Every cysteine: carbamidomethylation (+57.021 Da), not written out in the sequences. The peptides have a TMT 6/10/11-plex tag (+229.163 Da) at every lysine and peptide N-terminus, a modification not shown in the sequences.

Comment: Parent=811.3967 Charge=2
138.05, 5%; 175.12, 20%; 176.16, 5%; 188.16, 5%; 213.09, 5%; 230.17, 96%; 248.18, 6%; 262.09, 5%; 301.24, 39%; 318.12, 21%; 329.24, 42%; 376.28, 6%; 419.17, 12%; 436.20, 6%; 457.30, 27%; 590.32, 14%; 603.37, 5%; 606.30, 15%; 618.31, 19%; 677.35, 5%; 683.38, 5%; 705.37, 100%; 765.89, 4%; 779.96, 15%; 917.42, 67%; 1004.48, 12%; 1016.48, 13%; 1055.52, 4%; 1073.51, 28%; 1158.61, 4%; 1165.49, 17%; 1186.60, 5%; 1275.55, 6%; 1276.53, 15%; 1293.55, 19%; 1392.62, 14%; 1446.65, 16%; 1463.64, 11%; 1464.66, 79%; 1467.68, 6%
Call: VQ(+0.98)CSPDVGLTCR (prob. 0.65)
Neutral mass: 1620.779 Da
Explained peaks:
705.37  y6
230.17  cleaved tag
917.42  b6
329.24  b1
301.24  a1
1073.51  b8
318.12  y2-NH3
175.12  y1
618.31  b3
1293.55  y11
606.30  y5
1276.53  y11-NH3
590.32  a3
1016.48  b7
1004.48  y9
419.17  y3-NH3
1275.55  y11-H2O
436.20  y3
262.09  int(TC)
213.09  int(PD)
1186.60  b9
1158.61  a9

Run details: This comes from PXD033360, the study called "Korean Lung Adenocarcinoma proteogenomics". Sample organism: Homo sapiens. Sample details: material: lung tissue; clinical group: never-smoker lung adenocarcinoma without EGFR or ALK alteration; extract: tryptic peptides, high-pH reversed-phase fraction, global proteome; fraction: 24. enzyme=trypsin. Spectra were acquired by HCD fragmentation; the instrument was Q Exactive.